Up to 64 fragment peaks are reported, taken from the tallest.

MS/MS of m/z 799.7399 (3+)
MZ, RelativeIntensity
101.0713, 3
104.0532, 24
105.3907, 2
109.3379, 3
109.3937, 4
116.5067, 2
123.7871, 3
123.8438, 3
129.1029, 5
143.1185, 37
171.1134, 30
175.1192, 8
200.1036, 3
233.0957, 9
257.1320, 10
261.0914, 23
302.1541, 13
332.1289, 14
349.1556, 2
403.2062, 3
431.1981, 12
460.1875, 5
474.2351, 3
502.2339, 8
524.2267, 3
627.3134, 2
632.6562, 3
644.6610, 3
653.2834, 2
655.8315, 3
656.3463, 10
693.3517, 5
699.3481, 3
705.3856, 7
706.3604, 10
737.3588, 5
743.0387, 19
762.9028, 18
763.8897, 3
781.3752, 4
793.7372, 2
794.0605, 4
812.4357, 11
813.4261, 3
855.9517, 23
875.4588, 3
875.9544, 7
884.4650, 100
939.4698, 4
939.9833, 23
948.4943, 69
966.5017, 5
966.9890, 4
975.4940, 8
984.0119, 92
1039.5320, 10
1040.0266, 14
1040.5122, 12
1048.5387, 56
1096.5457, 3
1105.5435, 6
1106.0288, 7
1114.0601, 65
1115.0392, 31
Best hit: AVMEAQGSVLTNKYAEGYPGRR, 0.99
Precursor error: +3.0 ppm; Bond coverage: 12 of 21; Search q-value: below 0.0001; Precursor neutral mass: 2396.198 Da; Residues whose order the peaks leave open: A1-V2, N12-E16, G17-R21
Fragment annotation: y1 175.1192, y6 705.3856, y11^2 655.8315, y12^2 706.3604, y13^2 762.9028, y14^2 812.4357, y15^2 855.9517, y16^2 884.4650, y17^2 948.4943, y18^2 984.0119, y19^2 1048.5387, y20^2 1114.0601, y20^3 743.0387, b2 171.1134, b3 302.1541, b4 431.1981, b5 502.2339, y16-18^2 875.4588, y16-17^2 875.9544, y17-17^2 939.9833, y18-17^2 975.4940, y19-18^2 1039.5320, y19-17^2 1040.0266, y20-17^2 1105.5435, b13-18^2 656.3463, a2 143.1185, p-18^3 793.7372, p-17^3 794.0605, AQ internal 200.1036, ME-28 internal 233.0957, ME internal 261.0914, MEA internal 332.1289, MEAQ internal 460.1875, immonium Q 101.0713, immonium M 104.0532

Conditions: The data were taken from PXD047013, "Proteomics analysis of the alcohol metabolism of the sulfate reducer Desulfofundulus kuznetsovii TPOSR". The biological material was derived from Desulfofundulus sp. TPOSR. Digestion protease: trypsin. Setup: Orbitrap Exploris 480, HCD.